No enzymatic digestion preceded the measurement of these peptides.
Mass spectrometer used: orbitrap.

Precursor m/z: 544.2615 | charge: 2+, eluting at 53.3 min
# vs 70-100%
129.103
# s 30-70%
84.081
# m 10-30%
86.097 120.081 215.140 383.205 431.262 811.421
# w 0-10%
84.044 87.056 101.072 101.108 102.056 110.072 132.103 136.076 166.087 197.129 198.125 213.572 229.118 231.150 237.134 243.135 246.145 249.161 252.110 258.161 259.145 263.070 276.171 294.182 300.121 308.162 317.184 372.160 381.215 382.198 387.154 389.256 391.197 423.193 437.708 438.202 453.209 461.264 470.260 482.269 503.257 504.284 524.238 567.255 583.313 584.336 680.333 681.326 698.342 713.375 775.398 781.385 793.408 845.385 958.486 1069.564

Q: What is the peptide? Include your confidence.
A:
* ELM(ox)DTVHNL (confidence 99%)

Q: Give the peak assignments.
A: 132.103 y1, 246.145 y2, 383.205 y3, 482.269 y4, 583.313 y5, 698.342 y6, 845.385 y7, 423.193 y7^2+, 243.135 b2, 229.118 y2-NH3, 680.333 y6-H2O, 681.326 y6-NH3, 781.385 y7-CH4SO, 391.197 y7-CH4SO^2+, 372.160 b3-H2O, 102.056 a1, 215.140 a2, 453.209 int DTVH, 84.044 imm(E-H2O), 86.097 imm(L/I), 87.056 imm(N), 110.072 imm(H)
Likely interfering peptide: KFIDTTSKF, 2+, precursor 543.80. Ions: 166.087 y1, 276.171 b2, 294.182 y2, 381.215 y3, 389.256 b3, 504.284 b4, 793.408 b7, 811.421 y7, 958.486 y8